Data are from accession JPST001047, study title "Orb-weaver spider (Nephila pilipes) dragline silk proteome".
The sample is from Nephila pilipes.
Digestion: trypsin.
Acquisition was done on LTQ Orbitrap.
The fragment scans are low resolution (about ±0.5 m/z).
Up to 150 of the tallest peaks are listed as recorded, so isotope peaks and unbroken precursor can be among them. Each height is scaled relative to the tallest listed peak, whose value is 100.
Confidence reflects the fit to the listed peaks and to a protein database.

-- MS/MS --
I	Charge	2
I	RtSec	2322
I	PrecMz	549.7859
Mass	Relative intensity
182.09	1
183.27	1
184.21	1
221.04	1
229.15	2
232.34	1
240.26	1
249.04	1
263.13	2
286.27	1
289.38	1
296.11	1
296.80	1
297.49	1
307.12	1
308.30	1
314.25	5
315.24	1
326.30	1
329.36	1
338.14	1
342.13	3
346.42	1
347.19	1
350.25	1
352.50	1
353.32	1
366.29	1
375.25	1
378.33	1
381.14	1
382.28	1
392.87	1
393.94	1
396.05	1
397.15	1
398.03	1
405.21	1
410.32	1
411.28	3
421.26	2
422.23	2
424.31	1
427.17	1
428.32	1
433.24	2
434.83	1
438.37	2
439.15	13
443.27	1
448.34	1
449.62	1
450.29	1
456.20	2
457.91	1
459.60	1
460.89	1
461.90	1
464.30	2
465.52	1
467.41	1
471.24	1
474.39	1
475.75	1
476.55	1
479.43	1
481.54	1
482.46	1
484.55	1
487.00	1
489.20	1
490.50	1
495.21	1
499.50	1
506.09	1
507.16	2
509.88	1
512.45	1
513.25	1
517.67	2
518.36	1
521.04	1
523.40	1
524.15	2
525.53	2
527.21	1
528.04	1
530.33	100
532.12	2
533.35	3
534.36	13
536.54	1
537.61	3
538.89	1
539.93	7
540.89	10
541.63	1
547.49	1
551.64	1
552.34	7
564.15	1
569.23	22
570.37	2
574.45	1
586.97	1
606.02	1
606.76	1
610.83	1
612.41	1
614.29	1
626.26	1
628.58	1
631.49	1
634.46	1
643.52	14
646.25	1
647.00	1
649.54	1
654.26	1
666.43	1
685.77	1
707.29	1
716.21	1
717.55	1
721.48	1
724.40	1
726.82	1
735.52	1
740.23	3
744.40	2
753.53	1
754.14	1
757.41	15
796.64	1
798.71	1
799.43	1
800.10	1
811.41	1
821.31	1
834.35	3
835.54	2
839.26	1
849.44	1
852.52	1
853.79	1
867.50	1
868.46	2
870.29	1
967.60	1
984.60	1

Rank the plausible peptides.
GGGGLNIPSGGGR 0.99

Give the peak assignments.
b4 (229.15); a5 (314.25); b5 (342.13); y5 (433.24); b6-H2O (438.37); b6-NH3 (439.15); b6 (456.20); y10++ (464.30); y6 (530.33); parent-H2O++ (540.89); b7-NH3 (552.34); b7 (569.23); b7 iso1 (570.37); y7 (643.52); y8 (757.41)

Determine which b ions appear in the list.
b4, b5, b6 and b7.

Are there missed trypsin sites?
No.